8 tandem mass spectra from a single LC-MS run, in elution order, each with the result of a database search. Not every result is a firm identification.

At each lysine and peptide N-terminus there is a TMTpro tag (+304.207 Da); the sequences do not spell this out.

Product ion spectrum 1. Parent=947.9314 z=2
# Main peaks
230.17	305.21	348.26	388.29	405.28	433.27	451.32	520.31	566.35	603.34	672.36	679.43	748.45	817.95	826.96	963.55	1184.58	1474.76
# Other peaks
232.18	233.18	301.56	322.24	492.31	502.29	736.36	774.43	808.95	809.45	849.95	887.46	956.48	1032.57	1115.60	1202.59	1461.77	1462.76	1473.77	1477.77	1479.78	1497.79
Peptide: QSM[+15.9949]S[+79.9663]SQS[+79.9663]LDK
Estimated confidence: 90%
Species: Mus musculus
Observed mass: 1893.848 Da
Assigned peaks:
305.21 cleaved tag
405.28 a1
433.27 b1
451.32 y1
492.31 a2
502.29 b2-H2O
520.31 b2
566.35 y2
603.34 b3-CH4SO
679.43 y3
736.36 b4-H3PO4
748.45 y4-H3PO4
956.48 y5-H2O
963.55 y6-H3PO4

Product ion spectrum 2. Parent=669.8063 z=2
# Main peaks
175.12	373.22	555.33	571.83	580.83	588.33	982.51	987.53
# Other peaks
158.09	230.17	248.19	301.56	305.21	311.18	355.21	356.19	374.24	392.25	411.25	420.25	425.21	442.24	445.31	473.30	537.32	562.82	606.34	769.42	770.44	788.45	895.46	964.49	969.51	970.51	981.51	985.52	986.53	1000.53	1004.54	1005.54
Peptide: S[+79.9663]VDIS[+79.9663]PTR
Estimated confidence: 98%
Species: Mus musculus
Observed mass: 1337.598 Da
Assigned peaks:
158.09 y1-NH3
175.12 y1
305.21 cleaved tag
355.21 y3-H2O
356.19 y3-NH3
373.22 y3
442.24 y4-H3PO4
473.30 b2-H3PO4
555.33 y5-H3PO4
588.33 b3-H3PO4
769.42 y7-H3PO4

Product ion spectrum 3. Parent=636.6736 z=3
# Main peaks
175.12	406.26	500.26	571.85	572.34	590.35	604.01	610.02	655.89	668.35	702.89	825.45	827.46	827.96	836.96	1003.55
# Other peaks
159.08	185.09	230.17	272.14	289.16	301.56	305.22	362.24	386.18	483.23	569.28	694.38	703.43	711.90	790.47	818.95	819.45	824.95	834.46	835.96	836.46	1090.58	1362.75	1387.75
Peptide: TPSISPVRVS[+79.9663]PNNR
Estimated confidence: 99%
Species: Mus musculus
Observed mass: 1906.999 Da
Assigned peaks:
175.12 y1
185.09 internal PS
272.14 y2-NH3
289.16 y2
305.22 cleaved tag
386.18 y3-NH3
406.26 b1
483.23 y4-NH3
500.26 y4
569.28 y5-H3PO4
571.85 b8 2+
572.34 b3-H2O
590.35 b3
604.01 precursor-H3PO4 3+
655.89 b10-H3PO4 2+
668.35 y6-H3PO4
702.89 y13-H3PO4 2+
703.43 b4
790.47 b5

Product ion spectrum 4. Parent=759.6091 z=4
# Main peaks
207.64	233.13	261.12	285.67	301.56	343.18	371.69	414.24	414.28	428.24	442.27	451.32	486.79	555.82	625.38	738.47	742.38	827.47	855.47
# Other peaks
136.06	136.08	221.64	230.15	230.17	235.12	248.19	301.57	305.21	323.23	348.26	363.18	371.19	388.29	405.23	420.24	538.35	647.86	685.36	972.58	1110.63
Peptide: HQDGLPYIDDS[+79.9663]PSSS[+79.9663]PHLSSK
Estimated confidence: 40%
Alternatives: HQDGLPYIDDS[+79.9663]PS[+79.9663]SSPHLSSK [10%]; HQDGLPYIDDS[+79.9663]PSS[+79.9663]SPHLSSK [10%]; HQDGLPY[+79.9663]IDDS[+79.9663]PSSSPHLSSK [10%]
These differ only in where the modification sits.
Observed mass: 3034.407 Da
Assigned peaks under the best match:
136.08 immonium Y
221.64 b1 2+
233.13 internal PY-CO
235.12 internal PH
261.12 internal PY
285.67 b2 2+
305.21 cleaved tag
343.18 b3 2+
363.18 b4-NH3 2+
371.69 b4 2+
414.28 a1
428.24 b5 2+
442.27 b1
451.32 y1
486.79 y6 2+
538.35 y2
625.38 y3
685.36 b3
738.47 y4
742.38 b4
827.47 a5
855.47 b5
972.58 y6

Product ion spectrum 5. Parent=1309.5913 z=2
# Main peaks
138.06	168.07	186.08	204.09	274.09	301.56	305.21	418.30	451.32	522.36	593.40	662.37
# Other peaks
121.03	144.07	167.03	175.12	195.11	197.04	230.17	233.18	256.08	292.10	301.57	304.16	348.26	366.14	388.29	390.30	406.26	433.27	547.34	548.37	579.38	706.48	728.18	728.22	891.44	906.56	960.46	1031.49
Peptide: LEDNDS[+79.9663]ATS[+79.9663]EADAEIAAK
Estimated confidence: 60%
Alternatives: LEDNDS[+79.9663]AT[+79.9663]SEADAEIAAK [25%]; LEDNDSAT[+79.9663]S[+79.9663]EADAEIAAK [10%]
These differ only in where the modification sits.
Species: Mus musculus
Observed mass: 2617.168 Da
Assigned peaks under the best match:
305.21 cleaved tag
390.30 a1
418.30 b1
451.32 y1
522.36 y2
547.34 b2
593.40 y3
662.37 b3
706.48 y4
891.44 b5
906.56 y6
960.46 b6-H3PO4
1031.49 b7-H3PO4

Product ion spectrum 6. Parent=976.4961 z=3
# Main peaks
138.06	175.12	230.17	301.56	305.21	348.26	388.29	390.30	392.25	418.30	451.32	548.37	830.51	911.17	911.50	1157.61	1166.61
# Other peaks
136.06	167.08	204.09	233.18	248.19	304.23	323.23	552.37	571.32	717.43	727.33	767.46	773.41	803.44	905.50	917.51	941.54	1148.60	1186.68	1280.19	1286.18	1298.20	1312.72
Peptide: IPNANVSGS[+79.9663]HRGS[+79.9663]VQELSTIQIR
Estimated confidence: 45%
Alternatives: IPNANVS[+79.9663]GSHRGS[+79.9663]VQELSTIQIR [40%]
These differ only in where the modification sits.
Species: Mus musculus
Observed mass: 2926.466 Da
Assigned peaks under the best match:
175.12 y1
305.21 cleaved tag
390.30 a1
418.30 b1
717.43 y6
803.44 y14-H3PO4 2+
830.51 y7
941.54 y8-H2O
1186.68 y10
1312.72 y12-H3PO4

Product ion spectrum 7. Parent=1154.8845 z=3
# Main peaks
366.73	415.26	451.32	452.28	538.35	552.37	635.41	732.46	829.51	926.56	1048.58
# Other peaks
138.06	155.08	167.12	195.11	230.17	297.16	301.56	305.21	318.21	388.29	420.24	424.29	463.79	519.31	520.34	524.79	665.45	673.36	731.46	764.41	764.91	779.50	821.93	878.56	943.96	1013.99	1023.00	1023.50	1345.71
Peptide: FPVREDLS[+79.9663]DVTDEDT[+79.9663]GPAQPPPPSK
Estimated confidence: 50%
Alternatives: FPVREDLS[+79.9663]DVT[+79.9663]DEDTGPAQPPPPSK [35%]
These differ only in where the modification sits.
Species: Mus musculus
Observed mass: 3461.632 Da
Assigned peaks under the best match:
155.08 internal GP
167.12 internal PP-CO
195.11 internal PP
297.16 internal PAQ
305.21 cleaved tag
318.21 y3 2+
366.73 y4 2+
415.26 y5 2+
424.29 a1
451.32 y1
452.28 b1
463.79 y6 2+
520.34 y2-H2O
524.79 b6 2+
538.35 y2
635.41 y3
673.36 b9-H3PO4 2+
732.46 y4
829.51 y5
926.56 y6
1048.58 b6
1345.71 b9-H3PO4

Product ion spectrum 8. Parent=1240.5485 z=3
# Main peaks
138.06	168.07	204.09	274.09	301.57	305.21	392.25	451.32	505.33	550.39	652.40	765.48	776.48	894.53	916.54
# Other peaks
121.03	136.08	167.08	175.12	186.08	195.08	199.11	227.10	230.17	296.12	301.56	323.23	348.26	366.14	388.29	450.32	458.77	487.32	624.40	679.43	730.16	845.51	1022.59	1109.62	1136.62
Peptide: SLFLEQSS[+79.9663]AGQYTNSDEEDGYAS[+79.9663]PEVK
Estimated confidence: 55%
Alternatives: SLFLEQSSAGQYTNS[+79.9663]DEEDGYAS[+79.9663]PEVK [10%]; SLFLEQSSAGQYT[+79.9663]NSDEEDGYAS[+79.9663]PEVK [10%]; SLFLEQSSAGQY[+79.9663]TNSDEEDGYAS[+79.9663]PEVK [5%]
These differ only in where the modification sits.
Species: Mus musculus
Observed mass: 3718.624 Da
Assigned peaks under the best match:
136.08 immonium Y
199.11 internal PE-CO
227.10 internal PE
305.21 cleaved tag
392.25 b1
451.32 y1
458.77 y6-H3PO4 2+
487.32 b2-H2O
505.33 b2
550.39 y2
624.40 a3
652.40 b3
679.43 y3
765.48 b4
776.48 y4
845.51 y5-H3PO4
894.53 b5
916.54 y6-H3PO4
1022.59 b6
1109.62 b7
1136.62 y8-H3PO4

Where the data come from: Species of origin: Mus musculus. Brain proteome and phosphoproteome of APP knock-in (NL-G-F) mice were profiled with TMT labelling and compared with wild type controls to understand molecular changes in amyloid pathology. Sample conditions: material: brain. Protease used: trypsin. Spectra from Q Exactive HF, fragmentation method HCD.